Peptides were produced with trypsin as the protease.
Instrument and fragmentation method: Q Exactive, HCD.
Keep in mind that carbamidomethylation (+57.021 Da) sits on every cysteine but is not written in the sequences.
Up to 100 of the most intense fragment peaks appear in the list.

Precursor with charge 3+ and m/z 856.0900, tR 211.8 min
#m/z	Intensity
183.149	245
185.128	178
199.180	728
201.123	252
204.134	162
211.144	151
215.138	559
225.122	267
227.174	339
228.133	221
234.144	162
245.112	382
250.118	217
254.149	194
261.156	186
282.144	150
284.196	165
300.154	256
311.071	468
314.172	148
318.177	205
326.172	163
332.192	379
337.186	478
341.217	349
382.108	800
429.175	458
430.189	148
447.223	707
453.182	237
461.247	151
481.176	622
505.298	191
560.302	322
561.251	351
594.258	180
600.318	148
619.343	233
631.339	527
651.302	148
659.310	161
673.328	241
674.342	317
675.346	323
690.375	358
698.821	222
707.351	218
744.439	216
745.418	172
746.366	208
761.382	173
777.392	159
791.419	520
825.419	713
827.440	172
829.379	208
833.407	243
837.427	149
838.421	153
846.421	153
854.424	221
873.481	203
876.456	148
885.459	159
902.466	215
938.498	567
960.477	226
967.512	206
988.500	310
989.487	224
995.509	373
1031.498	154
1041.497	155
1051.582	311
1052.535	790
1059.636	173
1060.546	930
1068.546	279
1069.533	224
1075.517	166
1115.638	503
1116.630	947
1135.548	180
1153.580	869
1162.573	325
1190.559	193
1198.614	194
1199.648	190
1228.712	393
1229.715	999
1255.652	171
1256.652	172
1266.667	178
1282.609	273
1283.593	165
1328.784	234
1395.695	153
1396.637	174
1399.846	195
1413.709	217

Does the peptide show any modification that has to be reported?
Yes, this peptide carries oxidation on M4.

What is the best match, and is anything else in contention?
1) ELGM[Oxidation]PIIMHDFITGGFTANTGLSK 90%
2) ELGMPIIM[Oxidation]HDFITGGFTANTGLSK 5%
The peaks do not settle the modification site.

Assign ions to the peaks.
* 215.138 = a2
* 225.122 = b2-H2O
* 234.144 = y2
* 282.144 = b3-H2O
* 300.154 = b3
* 337.186 = y7-NH3²⁺
* 429.175 = b4-H2O
* 505.298 = y5
* 619.343 = y6
* 690.375 = y7
* 707.351 = b12²⁺
* 777.392 = b14-H2O²⁺
* 791.419 = y8
* 833.407 = y16²⁺
* 938.498 = y9
* 995.509 = y10
* 1031.498 = b19²⁺
* 1052.535 = y11
* 1060.546 = y20²⁺
* 1135.548 = b10-H2O
* 1153.580 = y12
* 1162.573 = y22²⁺
* 1266.667 = y13
* 1282.609 = b11-H2O
* 1395.695 = b12-H2O
* 1413.709 = b12